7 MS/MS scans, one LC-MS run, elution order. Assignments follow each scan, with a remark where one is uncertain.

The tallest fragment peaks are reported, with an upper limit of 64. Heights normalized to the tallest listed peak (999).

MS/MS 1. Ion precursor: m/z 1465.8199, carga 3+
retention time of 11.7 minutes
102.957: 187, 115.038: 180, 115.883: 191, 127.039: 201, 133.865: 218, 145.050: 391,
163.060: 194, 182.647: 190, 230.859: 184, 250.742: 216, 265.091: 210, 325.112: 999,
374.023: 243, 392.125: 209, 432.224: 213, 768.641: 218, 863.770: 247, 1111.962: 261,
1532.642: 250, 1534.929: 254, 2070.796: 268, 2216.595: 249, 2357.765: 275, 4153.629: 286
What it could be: no peptide assigned

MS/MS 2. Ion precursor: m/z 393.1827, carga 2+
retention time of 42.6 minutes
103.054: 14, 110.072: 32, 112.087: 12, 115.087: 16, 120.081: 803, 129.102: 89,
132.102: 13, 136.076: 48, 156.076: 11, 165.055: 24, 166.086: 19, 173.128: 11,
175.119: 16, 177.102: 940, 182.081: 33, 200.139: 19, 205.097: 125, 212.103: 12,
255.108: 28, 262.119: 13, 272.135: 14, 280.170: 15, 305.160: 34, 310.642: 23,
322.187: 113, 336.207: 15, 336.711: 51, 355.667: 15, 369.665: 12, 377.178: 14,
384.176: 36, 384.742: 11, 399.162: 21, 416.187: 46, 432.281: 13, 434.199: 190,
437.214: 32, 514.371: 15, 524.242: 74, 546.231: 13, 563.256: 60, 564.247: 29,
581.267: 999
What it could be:
- GFGSDRF: 0.85
- anything else: 0.15
Monoisotopic mass: 784.3504 Da
Precursor mass error: +0.6 ppm
Peak labels: 581.27 (y5), 177.10 (a2), 120.08 (immonium F), 205.10 (b2), 322.19 (y2), 524.24 (y4), 563.26 (y5-H2O), 416.19 (internal-GSDR), 384.18 (precursor-H2O 2+), 305.16 (y2-NH3), 437.21 (y3), 310.64 (b6 2+), 166.09 (y1), 355.67 (y6-H2O 2+), 272.14 (internal-DR), 262.12 (b3), 112.09 (immonium R-NH3)

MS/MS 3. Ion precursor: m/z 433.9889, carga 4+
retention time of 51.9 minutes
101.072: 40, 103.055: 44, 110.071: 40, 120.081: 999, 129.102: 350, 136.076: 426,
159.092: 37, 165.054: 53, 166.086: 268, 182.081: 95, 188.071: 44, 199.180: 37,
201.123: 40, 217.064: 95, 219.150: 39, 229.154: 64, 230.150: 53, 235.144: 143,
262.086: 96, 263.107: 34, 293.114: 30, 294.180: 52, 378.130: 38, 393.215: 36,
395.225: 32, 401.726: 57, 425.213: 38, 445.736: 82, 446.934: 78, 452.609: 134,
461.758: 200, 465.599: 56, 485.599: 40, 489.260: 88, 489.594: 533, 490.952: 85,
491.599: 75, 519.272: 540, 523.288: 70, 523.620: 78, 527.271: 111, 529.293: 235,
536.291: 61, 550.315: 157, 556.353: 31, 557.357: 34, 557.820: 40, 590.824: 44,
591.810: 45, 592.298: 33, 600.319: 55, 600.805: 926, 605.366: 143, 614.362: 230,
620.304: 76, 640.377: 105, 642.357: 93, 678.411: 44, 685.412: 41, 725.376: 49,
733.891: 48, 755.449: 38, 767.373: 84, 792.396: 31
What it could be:
- FDDKKALRDNRIEL: 0.90
Monoisotopic mass: 1731.9268 Da
Precursor mass error: -0.2 ppm
Species: Homo sapiens
Peak labels: 120.08 (immonium F), 529.29 (y13 3+), 614.36 (y10 2+), 550.32 (y9 2+), 452.61 (y11 3+), 490.95 (y12 3+), 491.60 (b12 3+), 678.41 (y11 2+), 378.13 (b3)

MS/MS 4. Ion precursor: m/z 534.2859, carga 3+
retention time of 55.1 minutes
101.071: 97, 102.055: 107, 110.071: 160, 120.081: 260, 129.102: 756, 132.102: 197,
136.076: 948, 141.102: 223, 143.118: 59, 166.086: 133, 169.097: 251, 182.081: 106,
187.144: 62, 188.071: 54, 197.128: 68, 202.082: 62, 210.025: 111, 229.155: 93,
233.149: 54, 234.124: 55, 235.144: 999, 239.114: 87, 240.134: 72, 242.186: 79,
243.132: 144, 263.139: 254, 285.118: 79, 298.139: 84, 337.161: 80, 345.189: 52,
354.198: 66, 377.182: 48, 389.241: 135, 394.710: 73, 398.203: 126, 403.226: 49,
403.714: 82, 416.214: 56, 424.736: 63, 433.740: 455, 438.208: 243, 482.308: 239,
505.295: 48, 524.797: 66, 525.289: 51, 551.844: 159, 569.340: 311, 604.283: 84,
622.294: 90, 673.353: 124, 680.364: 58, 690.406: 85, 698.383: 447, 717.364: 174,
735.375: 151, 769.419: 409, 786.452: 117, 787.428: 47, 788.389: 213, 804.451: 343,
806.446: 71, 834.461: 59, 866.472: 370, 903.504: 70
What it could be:
- AQHTPSLPAESPRPL: 0.99
Monoisotopic mass: 1599.8369 Da
Precursor mass error: -0.6 ppm
Species: Homo sapiens
Peak labels: 433.74 (y8 2+), 698.38 (y6), 769.42 (y7), 866.47 (y8), 569.34 (y5), 438.21 (b4), 482.31 (y4), 132.10 (y1), 717.36 (b7-H2O), 110.07 (immonium H), 735.38 (b7), 102.06 (immonium E), 101.07 (immonium Q), 229.16 (y2), 622.29 (b6), 604.28 (b6-H2O), 298.14 (internal-PAE), 337.16 (b3), 524.80 (y10-H2O 2+), 424.74 (y8-H2O 2+), 525.29 (y10-NH3 2+)

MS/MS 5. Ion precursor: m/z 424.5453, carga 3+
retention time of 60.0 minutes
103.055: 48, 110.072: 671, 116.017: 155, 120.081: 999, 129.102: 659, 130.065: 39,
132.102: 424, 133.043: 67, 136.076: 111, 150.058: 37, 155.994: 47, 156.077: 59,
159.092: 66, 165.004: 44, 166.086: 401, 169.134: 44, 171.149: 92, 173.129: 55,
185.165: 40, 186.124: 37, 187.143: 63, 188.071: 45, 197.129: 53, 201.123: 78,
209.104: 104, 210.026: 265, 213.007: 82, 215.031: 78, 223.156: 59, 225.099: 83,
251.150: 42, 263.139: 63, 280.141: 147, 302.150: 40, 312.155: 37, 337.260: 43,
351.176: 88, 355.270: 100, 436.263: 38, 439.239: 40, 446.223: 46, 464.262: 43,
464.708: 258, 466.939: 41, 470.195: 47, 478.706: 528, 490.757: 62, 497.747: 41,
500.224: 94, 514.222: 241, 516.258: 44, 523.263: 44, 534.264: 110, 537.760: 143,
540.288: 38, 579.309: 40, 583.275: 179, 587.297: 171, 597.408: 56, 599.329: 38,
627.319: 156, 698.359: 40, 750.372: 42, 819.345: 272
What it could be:
- KWDSC(+57.02)AAHAIL: 0.80
- anything else: 0.20
Peak labels: 110.07 (immonium H), 478.71 (b8 2+), 132.10 (y1), 819.35 (b7), 514.22 (b9 2+), 280.14 (internal-AAH), 351.18 (internal-AAHA), 133.04 (immonium C(cam)), 159.09 (immonium W), 470.20 (b8-NH3 2+)

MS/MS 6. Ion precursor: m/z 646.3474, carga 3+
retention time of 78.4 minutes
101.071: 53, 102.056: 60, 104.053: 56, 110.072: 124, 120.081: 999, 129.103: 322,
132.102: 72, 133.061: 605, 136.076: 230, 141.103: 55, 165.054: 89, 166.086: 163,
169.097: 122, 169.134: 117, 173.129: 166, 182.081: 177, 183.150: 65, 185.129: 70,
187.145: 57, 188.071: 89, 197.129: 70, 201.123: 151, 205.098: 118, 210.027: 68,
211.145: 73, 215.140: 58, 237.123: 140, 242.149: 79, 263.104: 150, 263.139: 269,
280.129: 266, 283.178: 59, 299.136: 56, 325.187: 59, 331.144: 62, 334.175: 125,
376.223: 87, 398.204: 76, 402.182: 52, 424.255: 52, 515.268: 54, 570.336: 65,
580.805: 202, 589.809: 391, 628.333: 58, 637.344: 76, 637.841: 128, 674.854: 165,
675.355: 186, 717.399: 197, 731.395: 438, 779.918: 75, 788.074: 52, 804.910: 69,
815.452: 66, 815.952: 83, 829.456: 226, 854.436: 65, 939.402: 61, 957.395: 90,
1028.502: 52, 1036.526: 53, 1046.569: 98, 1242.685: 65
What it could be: none found

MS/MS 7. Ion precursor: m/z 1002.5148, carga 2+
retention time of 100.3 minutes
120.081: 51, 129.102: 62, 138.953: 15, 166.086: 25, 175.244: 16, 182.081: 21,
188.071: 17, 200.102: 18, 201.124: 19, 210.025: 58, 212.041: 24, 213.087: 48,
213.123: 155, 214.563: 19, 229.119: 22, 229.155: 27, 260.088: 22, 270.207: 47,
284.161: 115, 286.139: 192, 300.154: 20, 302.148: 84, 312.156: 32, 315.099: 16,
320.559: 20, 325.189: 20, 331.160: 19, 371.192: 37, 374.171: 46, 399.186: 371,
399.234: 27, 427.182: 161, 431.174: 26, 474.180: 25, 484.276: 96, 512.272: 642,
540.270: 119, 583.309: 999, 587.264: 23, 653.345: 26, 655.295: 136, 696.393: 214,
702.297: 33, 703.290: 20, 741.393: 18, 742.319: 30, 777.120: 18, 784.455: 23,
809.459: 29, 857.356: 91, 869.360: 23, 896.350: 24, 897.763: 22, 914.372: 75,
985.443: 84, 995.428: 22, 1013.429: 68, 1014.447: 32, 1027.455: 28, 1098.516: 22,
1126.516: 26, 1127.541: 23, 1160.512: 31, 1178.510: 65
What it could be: unknown

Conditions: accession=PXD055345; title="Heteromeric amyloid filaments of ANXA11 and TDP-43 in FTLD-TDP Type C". Sample organism: Homo sapiens. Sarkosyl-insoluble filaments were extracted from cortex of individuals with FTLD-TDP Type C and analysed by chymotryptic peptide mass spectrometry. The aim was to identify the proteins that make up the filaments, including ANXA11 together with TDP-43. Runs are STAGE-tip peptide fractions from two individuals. Sample details: material: prefrontal cortex, sarkosyl-insoluble filament extract; clinical group: FTLD-TDP type C; extract: sarkosyl-insoluble, chymotrypsin digest; fraction: 3. The digesting enzyme was chymotrypsin. The spectra come from Q Exactive Plus, and fragmentation was by HCD.